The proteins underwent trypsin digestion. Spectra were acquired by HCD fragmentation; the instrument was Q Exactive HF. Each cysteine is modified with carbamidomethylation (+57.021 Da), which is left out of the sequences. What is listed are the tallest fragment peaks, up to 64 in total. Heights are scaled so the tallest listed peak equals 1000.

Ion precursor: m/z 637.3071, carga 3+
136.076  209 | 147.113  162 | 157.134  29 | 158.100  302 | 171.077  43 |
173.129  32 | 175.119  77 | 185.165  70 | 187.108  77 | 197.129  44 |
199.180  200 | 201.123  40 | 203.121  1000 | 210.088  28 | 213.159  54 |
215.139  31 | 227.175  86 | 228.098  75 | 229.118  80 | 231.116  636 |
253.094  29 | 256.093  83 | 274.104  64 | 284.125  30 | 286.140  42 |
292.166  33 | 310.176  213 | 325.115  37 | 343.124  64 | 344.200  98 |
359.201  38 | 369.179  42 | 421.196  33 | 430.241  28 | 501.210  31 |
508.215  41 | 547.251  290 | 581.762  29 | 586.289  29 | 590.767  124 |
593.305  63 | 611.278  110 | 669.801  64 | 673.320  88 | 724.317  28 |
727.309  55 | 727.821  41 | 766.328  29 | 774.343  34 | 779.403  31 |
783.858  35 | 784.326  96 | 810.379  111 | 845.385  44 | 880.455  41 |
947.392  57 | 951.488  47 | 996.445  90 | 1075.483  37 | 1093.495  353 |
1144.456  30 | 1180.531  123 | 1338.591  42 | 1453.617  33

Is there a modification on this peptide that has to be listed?
Modifications to report: none.

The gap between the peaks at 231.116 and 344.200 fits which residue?
The residue matching the gap of 113.084 is leucine or isoleucine (L/I), residue mass 113.084.

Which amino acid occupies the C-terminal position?
K = lysine.

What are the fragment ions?
147.11: y1 +K, 310.18: y2 +Y, 586.29: y4 +FE, 673.32: y5 +S, 810.38: y6 +H, 996.45: y8 +GE, 1093.50: y9 +P, 547.25: y9 2+, 1180.53: y10 +S, 590.77: y10 2+, 1338.59: y12 +GT, 669.80: y12 2+, 1453.62: y13 +D, 727.31: y13 2+, 783.86: y14 2+ +L, 231.12: b2 +MV, 344.20: b3 +I, 292.17: y2-H2O, 1075.48: y9-H2O, 581.76: y10-H2O 2+, 203.12: a2, 185.17: int. VI-CO, 199.18: int. IL-CO, 201.12: int. LD-CO, 213.16: int. VI, 227.18: int. IL, 229.12: int. LD, 256.09: int. DGT-H2O, 274.10: int. DGT, 284.13: int. PGE, 286.14: int. LDG, 501.21: int. EHSF, 508.22: int. PGEHS, 136.08: imm(Y)

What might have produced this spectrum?
MVILDGTSPGEHSFEYK (prob. 99%)

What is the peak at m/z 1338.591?
m/z 1338.591 = y12; the last 12 residues (GTSPGEHSFEYK), charge 1+.

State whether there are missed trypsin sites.
None.